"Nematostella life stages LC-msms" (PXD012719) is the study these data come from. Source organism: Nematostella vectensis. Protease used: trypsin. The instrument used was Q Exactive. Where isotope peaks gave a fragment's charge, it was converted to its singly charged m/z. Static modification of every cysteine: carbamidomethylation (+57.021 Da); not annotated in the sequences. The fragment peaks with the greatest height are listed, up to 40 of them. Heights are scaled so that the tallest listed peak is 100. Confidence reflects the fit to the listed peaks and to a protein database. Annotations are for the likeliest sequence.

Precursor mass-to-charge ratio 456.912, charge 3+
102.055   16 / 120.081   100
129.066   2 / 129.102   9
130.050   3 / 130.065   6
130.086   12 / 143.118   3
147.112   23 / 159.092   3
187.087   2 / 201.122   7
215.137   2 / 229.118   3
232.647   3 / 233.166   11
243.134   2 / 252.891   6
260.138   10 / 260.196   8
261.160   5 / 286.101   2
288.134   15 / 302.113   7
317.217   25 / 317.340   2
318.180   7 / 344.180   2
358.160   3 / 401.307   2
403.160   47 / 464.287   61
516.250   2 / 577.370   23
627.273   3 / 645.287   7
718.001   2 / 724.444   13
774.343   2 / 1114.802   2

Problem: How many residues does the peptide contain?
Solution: Residues: 11.

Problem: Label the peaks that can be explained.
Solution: {"y1": 147.112, "y2": 260.196, "y3": 317.217, "y4": 464.287, "y4++": 232.647, "y5": 577.370, "y6": 724.444, "b2": 288.134, "b3": 403.160, "b5": 645.287, "y1-H2O": 129.102, "y1-NH3": 130.086, "b5-H2O": 627.273, "b6-H2O": 774.343, "a2": 260.138, "internal DL-CO": 201.122, "internal LE-CO": 215.137, "internal DL": 229.118, "internal FL-CO": 233.166, "internal LE": 243.134, "internal FL": 261.160, "internal WD": 302.113, "internal LFG": 318.180, "internal DLE": 358.160, "imm(E)": 102.055, "imm(F)": 120.081, "imm(W)": 159.092}

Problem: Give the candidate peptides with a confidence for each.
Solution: TWDLEFLFGIK (secure, 99%)

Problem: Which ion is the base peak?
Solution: m/z 120.081 represents imm(F), namely the immonium ion of phenylalanine.

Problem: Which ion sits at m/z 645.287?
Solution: The ion b5 gives the peak at m/z 645.287; it corresponds to the first 5 residues (TWDLE), charge 1+.

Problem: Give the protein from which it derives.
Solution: Vitellogenin (NEMVEDRAFT_v1g205229, A7S177), residues 1193 to 1203.